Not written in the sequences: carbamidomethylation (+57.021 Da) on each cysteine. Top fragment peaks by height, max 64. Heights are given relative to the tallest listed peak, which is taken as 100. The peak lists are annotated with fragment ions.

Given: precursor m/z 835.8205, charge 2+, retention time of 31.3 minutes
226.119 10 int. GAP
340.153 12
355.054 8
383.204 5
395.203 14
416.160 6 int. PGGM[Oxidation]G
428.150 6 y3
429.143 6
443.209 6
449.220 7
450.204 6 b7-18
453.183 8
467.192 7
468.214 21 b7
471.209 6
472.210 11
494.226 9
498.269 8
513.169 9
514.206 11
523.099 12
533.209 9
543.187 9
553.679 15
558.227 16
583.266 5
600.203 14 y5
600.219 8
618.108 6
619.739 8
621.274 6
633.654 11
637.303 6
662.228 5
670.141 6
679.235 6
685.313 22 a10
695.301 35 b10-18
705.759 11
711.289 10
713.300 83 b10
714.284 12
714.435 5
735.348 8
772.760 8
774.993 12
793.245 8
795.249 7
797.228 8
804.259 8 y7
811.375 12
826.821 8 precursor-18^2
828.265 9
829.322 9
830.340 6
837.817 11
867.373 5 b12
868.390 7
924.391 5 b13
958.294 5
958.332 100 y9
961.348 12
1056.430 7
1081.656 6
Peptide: GGGAPAGGGMPGGM[Oxidation]GDM[Oxidation]DF
ID confidence: highly likely, 90%
Mods: oxidation on M14 and oxidation on M17 | Molecular formula: C66H99N19O26S3 | Calculated monoisotopic mass: 1669.6171 Da | Mass error: +5.6 ppm | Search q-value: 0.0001 | Protein: Chaperonin GroEL (groEL, B8H163) | Location: 529-547 | Observed mass: 1669.626 Da | Order taken from the database: G1-G7, G8-M10, P11-G12, G15-D16, M17-F19

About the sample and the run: The sample comes from Caulobacter vibrioides NA1000. Conditions of this sample: strain: NA1000; material: whole cells. Protease for the digest: trypsin. The measurements were made on timsTOF Pro.